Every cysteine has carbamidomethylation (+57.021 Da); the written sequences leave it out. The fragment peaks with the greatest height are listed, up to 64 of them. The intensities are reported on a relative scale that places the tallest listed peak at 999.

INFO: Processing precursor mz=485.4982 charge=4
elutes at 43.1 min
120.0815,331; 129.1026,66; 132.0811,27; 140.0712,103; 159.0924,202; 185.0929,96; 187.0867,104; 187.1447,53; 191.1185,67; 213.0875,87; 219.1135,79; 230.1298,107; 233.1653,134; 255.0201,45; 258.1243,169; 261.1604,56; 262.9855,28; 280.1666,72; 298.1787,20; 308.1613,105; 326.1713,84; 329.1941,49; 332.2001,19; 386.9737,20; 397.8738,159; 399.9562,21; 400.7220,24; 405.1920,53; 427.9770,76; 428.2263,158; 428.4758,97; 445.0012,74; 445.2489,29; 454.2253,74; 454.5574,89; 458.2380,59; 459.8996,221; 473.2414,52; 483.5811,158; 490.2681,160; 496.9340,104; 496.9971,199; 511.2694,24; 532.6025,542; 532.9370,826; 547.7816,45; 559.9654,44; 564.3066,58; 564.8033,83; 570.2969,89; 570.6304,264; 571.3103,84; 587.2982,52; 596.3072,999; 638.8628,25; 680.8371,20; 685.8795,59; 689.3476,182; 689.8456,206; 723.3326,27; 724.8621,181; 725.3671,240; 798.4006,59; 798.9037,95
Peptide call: ETLFAWPDKKSNEM[+15.9949]VK [0.99]
Chemical formula: C87H135N21O27S | Precursor mass error: +4.1 ppm | Share of listed intensity explained: 73% | Bonds covered: 9 of 15 | Source protein: Cysteine dioxygenase type 1 (CDO1, Q16878) | Organism: Homo sapiens | Measured neutral mass: 1937.964 Da
Ion assignments: 120.0815: Imm-F, 129.1026: y1-H2O, 159.0924: Imm-W, 191.1185: int. FA-CO, 213.0875: b2-H2O, 219.1135: int. FA, 230.1298: int. AW-CO, 233.1653: int. LF-CO, 258.1243: int. AW, 261.1604: int. LF, 326.1713: b3-H2O, 332.2001: int. LFA, 397.8738: y10+++, 405.1920: int. FAW, 427.9770: y14++++, 459.8996: y11+++, 473.2414: b12+++, 483.5811: y12+++, 490.2681: y8++, 532.6025: y13+++, 532.9370: y13+++ M+1, 547.7816: y9++, 564.3066: y10-CH4SO++, 570.2969: y14+++, 587.2982: y10-H2O++, 596.3072: y10++, 680.8371: y11-NH3++, 689.3476: y11++, 689.8456: y11++ M+1, 723.3326: y6, 724.8621: y12++, 725.3671: y12++ M+1, 798.4006: y13++, 798.9037: y13++ M+1

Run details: This one is from Homo sapiens. enzyme=trypsin. The technique used to fragment the peptides was HCD.